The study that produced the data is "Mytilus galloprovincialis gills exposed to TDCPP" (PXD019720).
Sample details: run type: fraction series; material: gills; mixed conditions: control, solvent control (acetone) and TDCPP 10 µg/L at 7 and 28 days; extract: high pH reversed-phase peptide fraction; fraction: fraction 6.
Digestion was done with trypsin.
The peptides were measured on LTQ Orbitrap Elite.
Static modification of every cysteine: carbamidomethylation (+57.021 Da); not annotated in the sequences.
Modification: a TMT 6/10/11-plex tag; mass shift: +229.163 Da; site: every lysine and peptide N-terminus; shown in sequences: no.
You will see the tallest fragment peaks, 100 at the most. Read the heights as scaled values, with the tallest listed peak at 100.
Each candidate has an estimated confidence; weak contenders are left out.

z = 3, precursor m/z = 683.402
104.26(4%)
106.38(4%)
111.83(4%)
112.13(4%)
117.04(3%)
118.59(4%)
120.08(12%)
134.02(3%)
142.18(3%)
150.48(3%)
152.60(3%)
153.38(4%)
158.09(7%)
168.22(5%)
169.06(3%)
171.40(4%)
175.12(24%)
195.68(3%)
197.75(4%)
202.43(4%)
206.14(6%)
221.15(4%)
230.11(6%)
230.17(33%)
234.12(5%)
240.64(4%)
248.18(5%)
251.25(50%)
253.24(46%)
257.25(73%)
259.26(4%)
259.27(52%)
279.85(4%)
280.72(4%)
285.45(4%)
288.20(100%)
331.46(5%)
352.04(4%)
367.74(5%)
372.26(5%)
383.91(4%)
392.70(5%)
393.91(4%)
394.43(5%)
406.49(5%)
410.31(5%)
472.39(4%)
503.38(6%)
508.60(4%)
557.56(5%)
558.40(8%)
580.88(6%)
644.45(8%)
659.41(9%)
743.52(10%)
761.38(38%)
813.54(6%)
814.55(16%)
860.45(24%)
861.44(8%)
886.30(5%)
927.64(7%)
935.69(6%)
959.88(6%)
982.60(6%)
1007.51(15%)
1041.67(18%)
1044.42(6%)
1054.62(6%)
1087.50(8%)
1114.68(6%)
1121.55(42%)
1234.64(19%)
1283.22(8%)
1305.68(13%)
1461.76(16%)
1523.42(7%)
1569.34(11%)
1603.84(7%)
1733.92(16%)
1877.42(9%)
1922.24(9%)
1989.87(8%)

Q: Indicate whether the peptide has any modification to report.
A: None to report.

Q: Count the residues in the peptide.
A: Residue count: 14.

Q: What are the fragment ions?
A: 175.12 = y1+ +R, 288.20 = y2+ +I, 761.38 = y6+, 860.45 = y7+ +V, 1007.51 = y8+ +F, 1121.55 = y9+ +N, 1234.64 = y10+ +I, 1305.68 = y11+ +A, 1461.76 = y13+ +GV, 644.45 = b2+ +KG, 743.52 = b3+ +V, 372.26 = b3++, 814.55 = b4+ +A, 927.64 = b5+ +I, 1041.67 = b6+ +N, 158.09 = y1-NH3+, 120.08 = immonium F, 230.17 = cleaved tag

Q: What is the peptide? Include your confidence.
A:
1. KGVAINFVTQEDIR, confident

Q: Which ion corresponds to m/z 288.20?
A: m/z: 288.20 | Ion: y2+ | Description: the last 2 residues (IR), charge 1+